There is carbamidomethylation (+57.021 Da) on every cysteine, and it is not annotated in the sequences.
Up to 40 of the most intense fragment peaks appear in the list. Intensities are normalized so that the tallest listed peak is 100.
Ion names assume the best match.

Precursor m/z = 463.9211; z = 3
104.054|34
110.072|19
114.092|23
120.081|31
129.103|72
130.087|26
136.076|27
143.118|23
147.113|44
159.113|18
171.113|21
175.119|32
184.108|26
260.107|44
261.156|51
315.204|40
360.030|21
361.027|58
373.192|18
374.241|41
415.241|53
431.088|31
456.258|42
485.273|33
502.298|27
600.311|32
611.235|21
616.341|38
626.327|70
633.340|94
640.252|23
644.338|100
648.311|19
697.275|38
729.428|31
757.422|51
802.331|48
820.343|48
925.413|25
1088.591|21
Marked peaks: b(6) = 644.338 | y(5) = 633.340 | y(1)-H2O = 129.103 | b(6)-H2O = 626.327 | y(2) = 261.156 | b(7) = 757.422 | int(MQ) = 260.107 | y(1) = 147.113 | b(4) = 456.258 | y(3) = 374.241 | a(6) = 616.341 | imm(M) = 104.054 | y(4)-NH3 = 485.273 | a(7) = 729.428 | y(4) = 502.298 | y(1)-NH3 = 130.087 | int(IMQ) = 373.192
What it could be:
1. IRAN[Deamidated]STIMQLNK (95%)
Elemental formula: C58H104N18O19S; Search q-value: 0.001; Protein's organism: Sordaria macrospora

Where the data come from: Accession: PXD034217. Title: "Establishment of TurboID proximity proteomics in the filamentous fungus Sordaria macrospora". This one is from Sordaria macrospora. The proteins had been digested by trypsin. Tandem mass spectra were obtained on Q Exactive HF. These are deconvoluted peaks, so an ion of higher charge, the precursor included, can appear at its 1+ m/z.